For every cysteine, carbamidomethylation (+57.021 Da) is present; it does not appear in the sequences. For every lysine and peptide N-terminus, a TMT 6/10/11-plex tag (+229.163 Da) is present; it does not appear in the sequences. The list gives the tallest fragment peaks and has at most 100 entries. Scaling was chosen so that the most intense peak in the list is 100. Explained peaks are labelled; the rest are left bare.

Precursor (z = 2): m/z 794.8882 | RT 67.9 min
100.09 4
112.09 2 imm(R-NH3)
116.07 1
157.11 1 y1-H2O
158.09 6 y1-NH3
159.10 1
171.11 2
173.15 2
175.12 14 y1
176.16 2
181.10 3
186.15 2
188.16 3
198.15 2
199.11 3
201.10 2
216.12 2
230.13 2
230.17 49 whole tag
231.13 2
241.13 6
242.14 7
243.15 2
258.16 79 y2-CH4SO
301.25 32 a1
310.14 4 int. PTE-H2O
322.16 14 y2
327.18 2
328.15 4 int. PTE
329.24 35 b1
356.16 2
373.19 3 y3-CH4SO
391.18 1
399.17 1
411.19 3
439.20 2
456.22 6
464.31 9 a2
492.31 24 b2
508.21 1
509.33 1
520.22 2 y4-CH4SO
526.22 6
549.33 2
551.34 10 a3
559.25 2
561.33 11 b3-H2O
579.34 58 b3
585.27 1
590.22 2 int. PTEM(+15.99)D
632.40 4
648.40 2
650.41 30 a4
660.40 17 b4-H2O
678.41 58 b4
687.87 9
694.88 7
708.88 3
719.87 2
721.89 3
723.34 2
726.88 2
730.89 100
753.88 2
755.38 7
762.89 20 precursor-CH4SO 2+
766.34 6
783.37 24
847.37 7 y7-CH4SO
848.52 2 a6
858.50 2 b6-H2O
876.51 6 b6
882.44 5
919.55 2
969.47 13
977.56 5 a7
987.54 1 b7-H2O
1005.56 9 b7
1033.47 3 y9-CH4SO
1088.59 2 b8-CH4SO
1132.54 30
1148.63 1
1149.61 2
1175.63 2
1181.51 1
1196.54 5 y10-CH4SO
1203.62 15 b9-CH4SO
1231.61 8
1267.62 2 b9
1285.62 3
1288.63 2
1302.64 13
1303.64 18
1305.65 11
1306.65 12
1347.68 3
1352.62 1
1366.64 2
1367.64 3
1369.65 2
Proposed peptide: VYSVPTEM(+15.99)DM(+15.99)R (high, 99%)
Theoretical neutral mass: 1587.7476 Da | Precursor error: +9.0 ppm | Share of listed intensity explained: 58% | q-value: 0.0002 | Source protein: Adenosylhomocysteinase (ahcY, B8G010) | Residues: 388-398 | Stretches of unproven order: P5-T6, M8-D9

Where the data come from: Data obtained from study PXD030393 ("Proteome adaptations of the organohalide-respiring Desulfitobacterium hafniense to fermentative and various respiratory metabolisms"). This sample is of Desulfitobacterium hafniense DCB-2 origin. Enzyme: trypsin. The instrument in this experiment was Orbitrap Fusion Lumos; ions were fragmented by HCD.